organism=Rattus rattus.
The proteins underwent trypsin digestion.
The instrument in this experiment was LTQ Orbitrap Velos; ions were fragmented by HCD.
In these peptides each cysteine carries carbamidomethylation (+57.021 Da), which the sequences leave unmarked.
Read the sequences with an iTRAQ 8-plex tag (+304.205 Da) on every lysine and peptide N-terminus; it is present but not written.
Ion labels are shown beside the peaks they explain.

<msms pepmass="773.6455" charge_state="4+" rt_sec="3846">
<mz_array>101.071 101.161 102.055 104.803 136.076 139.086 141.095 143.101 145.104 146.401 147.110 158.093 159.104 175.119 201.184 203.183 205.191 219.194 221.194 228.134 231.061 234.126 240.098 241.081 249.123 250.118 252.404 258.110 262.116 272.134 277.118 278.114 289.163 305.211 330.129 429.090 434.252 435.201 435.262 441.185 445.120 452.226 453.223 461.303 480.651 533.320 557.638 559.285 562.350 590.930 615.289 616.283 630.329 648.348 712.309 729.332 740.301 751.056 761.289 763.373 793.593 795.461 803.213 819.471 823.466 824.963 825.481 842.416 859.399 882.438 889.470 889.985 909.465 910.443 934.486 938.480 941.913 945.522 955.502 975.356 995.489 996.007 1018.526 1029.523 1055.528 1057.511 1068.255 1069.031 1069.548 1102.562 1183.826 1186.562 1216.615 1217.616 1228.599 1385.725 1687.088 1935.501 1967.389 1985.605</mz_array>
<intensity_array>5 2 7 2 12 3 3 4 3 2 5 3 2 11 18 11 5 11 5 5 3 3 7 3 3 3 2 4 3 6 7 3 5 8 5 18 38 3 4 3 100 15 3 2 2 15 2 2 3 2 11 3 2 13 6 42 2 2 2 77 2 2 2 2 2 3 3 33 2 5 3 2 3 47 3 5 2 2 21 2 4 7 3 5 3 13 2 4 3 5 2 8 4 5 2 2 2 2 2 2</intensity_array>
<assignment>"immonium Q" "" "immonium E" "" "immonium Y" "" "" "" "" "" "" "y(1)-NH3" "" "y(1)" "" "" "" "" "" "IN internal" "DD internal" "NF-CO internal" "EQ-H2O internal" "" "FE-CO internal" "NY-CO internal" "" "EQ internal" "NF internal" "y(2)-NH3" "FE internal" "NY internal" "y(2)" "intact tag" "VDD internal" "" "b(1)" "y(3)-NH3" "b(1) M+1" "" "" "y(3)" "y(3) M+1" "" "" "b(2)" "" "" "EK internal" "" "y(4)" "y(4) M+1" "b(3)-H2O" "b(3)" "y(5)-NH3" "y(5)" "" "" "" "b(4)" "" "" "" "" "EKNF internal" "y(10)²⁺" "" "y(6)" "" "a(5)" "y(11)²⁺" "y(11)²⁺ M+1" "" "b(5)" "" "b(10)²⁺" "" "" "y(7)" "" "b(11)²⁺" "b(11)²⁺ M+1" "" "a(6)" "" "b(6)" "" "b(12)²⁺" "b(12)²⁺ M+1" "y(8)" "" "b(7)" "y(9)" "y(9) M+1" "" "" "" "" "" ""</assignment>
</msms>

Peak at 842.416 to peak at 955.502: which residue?
Gap of 113.086 observed, consistent with residue mass 113.084 for leucine or isoleucine (L/I).

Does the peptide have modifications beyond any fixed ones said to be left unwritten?
None.

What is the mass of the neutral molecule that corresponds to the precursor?
3090.553 Da = 4 × (m/z − 1.00728).

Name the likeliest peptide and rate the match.
EVDDFFEQEKNFLINYYNR (prob. 99%)

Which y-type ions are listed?
y1, y2, y3, y4, y5, y6, y7, y8, y9, y10 and y11.